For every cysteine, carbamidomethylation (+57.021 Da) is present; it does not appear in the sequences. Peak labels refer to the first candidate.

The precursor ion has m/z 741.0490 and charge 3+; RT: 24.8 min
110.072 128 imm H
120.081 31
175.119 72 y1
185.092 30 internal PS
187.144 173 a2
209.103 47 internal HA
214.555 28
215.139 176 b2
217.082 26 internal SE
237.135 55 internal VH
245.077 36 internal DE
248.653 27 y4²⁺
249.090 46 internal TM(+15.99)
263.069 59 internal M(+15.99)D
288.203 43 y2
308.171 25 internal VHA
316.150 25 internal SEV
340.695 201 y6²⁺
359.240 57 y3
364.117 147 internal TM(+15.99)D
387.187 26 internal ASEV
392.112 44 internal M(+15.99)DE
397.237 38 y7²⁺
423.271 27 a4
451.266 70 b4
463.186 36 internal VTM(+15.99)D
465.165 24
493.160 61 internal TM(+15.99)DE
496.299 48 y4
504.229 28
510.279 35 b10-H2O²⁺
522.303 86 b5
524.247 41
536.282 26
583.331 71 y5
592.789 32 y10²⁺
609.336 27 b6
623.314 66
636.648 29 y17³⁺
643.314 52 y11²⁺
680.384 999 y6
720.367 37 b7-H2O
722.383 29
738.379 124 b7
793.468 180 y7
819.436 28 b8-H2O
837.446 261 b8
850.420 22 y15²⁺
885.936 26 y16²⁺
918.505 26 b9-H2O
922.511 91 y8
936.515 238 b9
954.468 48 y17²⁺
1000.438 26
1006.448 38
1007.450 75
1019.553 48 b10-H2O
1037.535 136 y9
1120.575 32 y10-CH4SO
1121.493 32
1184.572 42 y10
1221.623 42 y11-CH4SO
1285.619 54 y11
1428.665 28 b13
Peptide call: TIVHASEVVTM(+15.99)DELPSHALR (prob. 99%)
Modifications: oxidation on M11
Mass error: +1.9 ppm
Share of listed intensity explained: 91%
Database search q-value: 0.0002
Protein match: Phosphate acyltransferase (plsX, Q5ZVP8)
Residues: 61-80
Peptide ends: one end was not made by the enzyme
Stretches of unproven order: T1-I2

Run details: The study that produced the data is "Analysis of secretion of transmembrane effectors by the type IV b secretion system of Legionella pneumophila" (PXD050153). Organism: Legionella pneumophila. The digest was prepared with trypsin. The instrument in this experiment was Q Exactive; ions were fragmented by HCD.